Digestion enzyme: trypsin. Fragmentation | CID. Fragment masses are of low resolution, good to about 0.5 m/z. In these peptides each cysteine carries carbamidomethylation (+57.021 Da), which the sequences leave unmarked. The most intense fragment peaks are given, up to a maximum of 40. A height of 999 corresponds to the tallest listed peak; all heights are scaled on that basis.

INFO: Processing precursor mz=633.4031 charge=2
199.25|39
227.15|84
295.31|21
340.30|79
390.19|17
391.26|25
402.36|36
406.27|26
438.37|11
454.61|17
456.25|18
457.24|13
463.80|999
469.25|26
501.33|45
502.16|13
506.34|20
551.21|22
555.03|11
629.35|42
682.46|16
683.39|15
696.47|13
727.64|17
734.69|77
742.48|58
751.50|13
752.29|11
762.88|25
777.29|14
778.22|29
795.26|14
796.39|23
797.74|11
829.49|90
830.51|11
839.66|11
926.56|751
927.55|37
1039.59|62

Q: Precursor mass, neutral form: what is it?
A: By the relation M = (m/z − 1.00728) × 2, M is 1264.792 Da.

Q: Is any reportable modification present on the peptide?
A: The answer is no.

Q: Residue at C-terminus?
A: The residue is arginine (R).

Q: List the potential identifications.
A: {"LLLPSIQVNIR": "99%"}

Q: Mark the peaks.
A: 402.36 y3 | 501.33 y4 | 629.35 y5 | 742.48 y6 | 829.49 y7 | 926.56 y8 | 463.80 y8^2 | 1039.59 y9 | 227.15 b2 | 340.30 b3 | 406.27 y7-18^2 | 506.34 b5-18 | 199.25 a2 | 502.16 y4 iso1 | 830.51 y7 iso1 | 927.55 y8 iso1

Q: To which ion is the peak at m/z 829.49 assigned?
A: Identity of m/z 829.49: y7 - the last 7 residues (SIQVNIR), charge 1+.